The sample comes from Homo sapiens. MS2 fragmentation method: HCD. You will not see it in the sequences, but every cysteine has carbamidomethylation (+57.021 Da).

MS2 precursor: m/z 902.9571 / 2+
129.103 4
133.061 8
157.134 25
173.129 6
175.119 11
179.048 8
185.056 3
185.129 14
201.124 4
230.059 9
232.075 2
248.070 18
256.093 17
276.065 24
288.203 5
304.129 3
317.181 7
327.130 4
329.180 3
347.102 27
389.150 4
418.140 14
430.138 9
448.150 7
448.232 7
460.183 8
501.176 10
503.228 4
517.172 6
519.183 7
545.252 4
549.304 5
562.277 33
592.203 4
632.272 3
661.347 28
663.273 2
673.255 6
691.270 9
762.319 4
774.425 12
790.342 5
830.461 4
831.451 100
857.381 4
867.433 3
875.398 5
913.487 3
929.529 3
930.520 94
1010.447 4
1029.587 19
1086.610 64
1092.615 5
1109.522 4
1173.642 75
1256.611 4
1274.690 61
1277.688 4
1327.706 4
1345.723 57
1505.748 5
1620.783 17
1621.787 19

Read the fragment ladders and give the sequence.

The precursor appears at m/z 902.9571 with charge 2+; its neutral mass is 1803.900 Da.

Reading the y ions from the C-terminus, with water plus a proton (19.018) as the start:
y1 175.119: +156.101 = R
y2 288.203: +113.084 = L/I
y3 448.232: +160.029 = C(+57.02)
y4 562.277: +114.045 = N
y5 661.347: +99.070 = V
y6 774.425: +113.078 = L/I
y7 831.451: +57.026 = G
y8 930.520: +99.069 = V
y9 1029.587: +99.067 = V
y10 1086.610: +57.023 = G
y11 1173.642: +87.032 = S
y12 1274.690: +101.048 = T
y13 1345.723: +71.033 = A
y14 1505.748: +160.025 = C(+57.02)
y15 1620.783: +115.035 = perhaps D
Whole peptide (MH+) minus the last y ion: 184.12 = perhaps A + L/I (order unknown)

From a start of one proton (1.007), the b ions read from the N-terminal end:
b2 185.129: +184.122 = perhaps A + L/I (order unknown)
b4 460.183: +275.054 = perhaps C(+57.02) + D (order unknown)
b6 632.272: +172.089 = perhaps A + T (order unknown)
b? 875.398: +243.126 = perhaps D + K, or R + S (order unknown)

Partial sequence: [gap 184.122][gap 115.035]CATSGVVGLVNCLR. L stands for leucine or isoleucine, which have the same mass.

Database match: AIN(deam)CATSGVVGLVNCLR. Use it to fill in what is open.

184.122 = AI (calculated 184.121)
115.035 = N(deam) (calculated 115.027)
Whole peptide: calculated 1803.897 Da, measured 1803.900.

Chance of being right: 99%
Marked peaks: 157.134 is a2, 175.119 is y1, 185.129 is b2, 232.075 is internal CA, 248.070 is internal N(deam)C-CO, 276.065 is internal N(deam)C, 288.203 is y2, 347.102 is internal N(deam)CA, 389.150 is internal IN(deam)C, 448.150 is internal N(deam)CAT, 448.232 is y3, 460.183 is b4, 545.252 is y4-NH3, 562.277 is y4, 632.272 is b6, 661.347 is y5, 774.425 is y6, 831.451 is y7, 857.381 is b9-H2O, 867.433 is y16²⁺, 875.398 is b9, 913.487 is y8-NH3, 930.520 is y8, 1029.587 is y9, 1086.610 is y10, 1173.642 is y11, 1274.690 is y12, 1327.706 is y13-H2O, 1345.723 is y13, 1505.748 is y14, 1620.783 is y15, 1621.787 is y15 isotope